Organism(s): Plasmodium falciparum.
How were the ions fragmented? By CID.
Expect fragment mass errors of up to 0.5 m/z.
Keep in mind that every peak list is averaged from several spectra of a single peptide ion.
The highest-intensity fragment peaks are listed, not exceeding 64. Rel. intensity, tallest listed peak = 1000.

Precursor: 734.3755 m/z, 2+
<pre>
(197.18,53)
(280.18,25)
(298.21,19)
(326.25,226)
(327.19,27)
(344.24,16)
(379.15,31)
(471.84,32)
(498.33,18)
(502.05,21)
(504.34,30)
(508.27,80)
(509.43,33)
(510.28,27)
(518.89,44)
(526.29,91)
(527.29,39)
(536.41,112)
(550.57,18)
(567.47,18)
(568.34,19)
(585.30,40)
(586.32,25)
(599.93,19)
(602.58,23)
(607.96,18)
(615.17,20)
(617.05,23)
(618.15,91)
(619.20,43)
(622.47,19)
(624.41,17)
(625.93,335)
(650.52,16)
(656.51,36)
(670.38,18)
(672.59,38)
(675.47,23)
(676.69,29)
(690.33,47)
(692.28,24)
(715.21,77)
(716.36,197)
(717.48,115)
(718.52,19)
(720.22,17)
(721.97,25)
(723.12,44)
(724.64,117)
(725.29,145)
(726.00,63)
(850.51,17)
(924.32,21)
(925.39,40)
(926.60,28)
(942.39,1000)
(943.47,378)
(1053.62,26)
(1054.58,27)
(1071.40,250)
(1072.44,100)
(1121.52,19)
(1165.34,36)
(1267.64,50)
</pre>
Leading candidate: SLPVEPLNNNNEK [99%]
Modified residues: none | Order taken from the database: S1-L2, P3-V4, P6-N8, N10-K13
Matched peaks:
ion	m/z
y4	504.34
y5	618.15
y8	942.39
y8^2+	471.84
y9	1071.40
y9^2+	536.41
y11	1267.64
b5	526.29
y6-NH3	715.21
y8-H2O	924.32
y8-NH3	925.39
b3-H2O	280.18
b4-H2O	379.15
b5-H2O	508.27
precursor-H2O^2+	725.29
b5-H2O 13C	509.43
b5 13C	527.29
y5 13C	619.20
y8 13C	943.47
y9 13C	1072.44